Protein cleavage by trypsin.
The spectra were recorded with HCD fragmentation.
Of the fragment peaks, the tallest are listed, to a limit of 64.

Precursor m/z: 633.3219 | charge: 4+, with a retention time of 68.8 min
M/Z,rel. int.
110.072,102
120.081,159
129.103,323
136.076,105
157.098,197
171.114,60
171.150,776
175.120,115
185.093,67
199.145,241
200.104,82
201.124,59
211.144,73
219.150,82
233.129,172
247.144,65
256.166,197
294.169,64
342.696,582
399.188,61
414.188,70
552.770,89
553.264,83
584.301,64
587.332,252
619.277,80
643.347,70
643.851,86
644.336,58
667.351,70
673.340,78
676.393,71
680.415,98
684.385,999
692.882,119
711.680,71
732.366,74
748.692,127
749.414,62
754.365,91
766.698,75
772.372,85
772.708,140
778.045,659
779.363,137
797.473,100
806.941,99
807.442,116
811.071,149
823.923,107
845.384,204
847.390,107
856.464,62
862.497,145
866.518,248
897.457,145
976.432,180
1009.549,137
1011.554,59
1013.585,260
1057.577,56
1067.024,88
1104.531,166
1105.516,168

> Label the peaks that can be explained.
y1 +R	175.120
y4 +C[+57.0215]HF	619.277
y5 +L	732.366
y6 +D	847.390
y7 +E	976.432
y8 +K	1104.531
y8++	552.770
y13++	823.923
y14++ +F	897.457
y15+++ +H	644.336
y16+++ +S	673.340
y17++ +D	1067.024
y17+++	711.680
y18+++ +Q	754.365
y19+++ +A	778.045
y20+++ +V	811.071
b2 +VV	199.145
a2	171.150
H immonium	110.072
F immonium	120.081

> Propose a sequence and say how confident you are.
VVAQDSHFSIQTIKEDLC[+57.0215]HFR [near certain]

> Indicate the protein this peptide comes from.
RB1-inducible coiled-coil protein 1 (RB1CC1, Q8TDY2), residues 803 to 823.